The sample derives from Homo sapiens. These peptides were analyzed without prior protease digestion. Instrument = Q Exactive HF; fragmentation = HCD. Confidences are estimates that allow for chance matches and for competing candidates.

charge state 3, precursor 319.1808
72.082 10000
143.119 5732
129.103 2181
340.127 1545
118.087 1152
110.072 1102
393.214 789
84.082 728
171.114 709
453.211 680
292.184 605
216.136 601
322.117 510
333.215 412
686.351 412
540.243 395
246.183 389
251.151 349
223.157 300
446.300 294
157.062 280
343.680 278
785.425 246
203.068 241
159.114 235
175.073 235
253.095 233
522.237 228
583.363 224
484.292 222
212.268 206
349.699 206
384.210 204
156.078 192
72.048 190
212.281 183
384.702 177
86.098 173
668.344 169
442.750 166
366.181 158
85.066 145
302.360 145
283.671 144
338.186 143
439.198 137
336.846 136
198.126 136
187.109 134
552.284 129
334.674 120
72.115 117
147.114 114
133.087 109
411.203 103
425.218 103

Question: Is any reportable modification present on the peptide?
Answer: No, none to report.

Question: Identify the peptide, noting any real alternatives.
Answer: AVSDHISKV 99%

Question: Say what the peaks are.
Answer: 72.082 immonium V; 84.082 immonium K-NH3; 86.098 immonium L/I; 110.072 immonium H; 118.087 y1; 143.119 a2; 159.114 VS-CO internal; 171.114 b2; 175.073 SD-CO internal; 187.109 VS internal; 198.126 SK-H2O internal; 203.068 SD internal; 216.136 SK internal; 223.157 HI-CO internal; 246.183 y2; 251.151 HI internal; 253.095 DH internal; 283.671 y5-NH3^2+; 292.184 y5^2+; 322.117 SDH-H2O internal; 333.215 y3; 338.186 HIS internal; 340.127 SDH internal; 349.699 y6^2+; 366.181 DHI internal; 384.210 y7-H2O^2+; 384.702 y7-NH3^2+; 393.214 y7^2+; 439.198 VSDH internal; 442.750 y8^2+; 446.300 y4; 453.211 SDHI internal; 583.363 y5; 785.425 y7

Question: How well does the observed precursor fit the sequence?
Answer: Theoretical m/z 319.1784; mass error +7.4 ppm.

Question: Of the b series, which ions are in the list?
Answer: b2.